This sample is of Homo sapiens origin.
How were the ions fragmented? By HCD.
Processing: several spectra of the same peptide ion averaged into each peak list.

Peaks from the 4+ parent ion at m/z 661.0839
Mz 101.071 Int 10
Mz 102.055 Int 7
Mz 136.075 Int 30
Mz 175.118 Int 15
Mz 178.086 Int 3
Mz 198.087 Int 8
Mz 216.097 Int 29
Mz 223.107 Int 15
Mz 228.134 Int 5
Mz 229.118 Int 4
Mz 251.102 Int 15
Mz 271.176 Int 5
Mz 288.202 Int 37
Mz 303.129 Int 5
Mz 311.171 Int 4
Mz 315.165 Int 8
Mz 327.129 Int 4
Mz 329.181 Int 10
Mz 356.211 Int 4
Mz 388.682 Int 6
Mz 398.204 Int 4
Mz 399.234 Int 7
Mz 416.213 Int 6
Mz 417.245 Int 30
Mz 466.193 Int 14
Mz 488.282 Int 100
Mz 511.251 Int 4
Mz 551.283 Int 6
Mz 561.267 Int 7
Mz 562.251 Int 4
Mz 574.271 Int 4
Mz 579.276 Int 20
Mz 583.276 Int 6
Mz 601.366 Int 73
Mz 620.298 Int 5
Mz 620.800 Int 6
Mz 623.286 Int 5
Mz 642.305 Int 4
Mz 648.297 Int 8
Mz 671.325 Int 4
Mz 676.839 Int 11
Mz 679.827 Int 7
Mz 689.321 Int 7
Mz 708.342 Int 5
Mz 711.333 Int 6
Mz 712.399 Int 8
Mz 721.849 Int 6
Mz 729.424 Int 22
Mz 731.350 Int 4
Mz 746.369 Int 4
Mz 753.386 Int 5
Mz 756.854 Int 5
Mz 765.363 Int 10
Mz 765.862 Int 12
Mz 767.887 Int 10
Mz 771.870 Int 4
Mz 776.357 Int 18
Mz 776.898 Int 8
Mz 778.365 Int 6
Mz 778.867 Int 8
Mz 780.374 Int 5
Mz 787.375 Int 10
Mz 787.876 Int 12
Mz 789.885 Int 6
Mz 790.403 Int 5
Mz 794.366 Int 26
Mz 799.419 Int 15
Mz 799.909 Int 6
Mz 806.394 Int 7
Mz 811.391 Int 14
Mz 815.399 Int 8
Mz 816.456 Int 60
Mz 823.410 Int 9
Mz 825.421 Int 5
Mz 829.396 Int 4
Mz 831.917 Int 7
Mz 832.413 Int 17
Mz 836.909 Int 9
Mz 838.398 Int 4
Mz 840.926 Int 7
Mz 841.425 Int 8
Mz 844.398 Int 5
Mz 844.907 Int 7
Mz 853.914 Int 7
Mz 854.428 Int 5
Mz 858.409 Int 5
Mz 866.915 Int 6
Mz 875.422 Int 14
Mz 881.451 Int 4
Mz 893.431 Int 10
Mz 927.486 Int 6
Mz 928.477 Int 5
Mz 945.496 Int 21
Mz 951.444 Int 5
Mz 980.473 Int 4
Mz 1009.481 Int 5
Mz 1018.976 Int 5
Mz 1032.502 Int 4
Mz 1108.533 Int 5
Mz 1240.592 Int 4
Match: YSSQLSQM[Oxidation]QSLITNVESQLAEIR
Reliability: high, 99%
Mods: oxidation on M8; Monoisotopic mass: 2640.3065 Da; Cleavages seen: 12 of 22; Order not fixed by the main ion series: Y1-S2, S3-Q4, S6-Q7, M8-V15
What each peak is: [(175.118, "y(1)"), (288.202, "y(2)"), (417.245, "y(3)"), (488.282, "y(4)"), (601.366, "y(5)"), (729.424, "y(6)"), (816.456, "y(7)"), (945.496, "y(8)"), (251.102, "b(2)"), (466.193, "b(4)"), (579.276, "b(5)"), (794.366, "b(7)"), (271.176, "y(2)-NH3"), (399.234, "y(3)-H2O"), (712.399, "y(6)-NH3"), (356.211, "y(6)-H2O 2+"), (927.486, "y(8)-H2O"), (928.477, "y(8)-NH3"), (561.267, "b(5)-H2O"), (562.251, "b(5)-NH3"), (648.297, "b(6)-H2O"), (776.357, "b(7)-H2O"), (223.107, "a(2)"), (551.283, "a(5)"), (198.087, "internal SQ-H2O"), (216.097, "internal SQ"), (229.118, "internal VE"), (303.129, "internal SSQ"), (311.171, "internal SQL-H2O"), (315.165, "internal TNV"), (329.181, "internal SQL"), (416.213, "internal SSQL"), (101.071, "Imm-Q"), (102.055, "Imm-E"), (136.075, "Imm-Y")]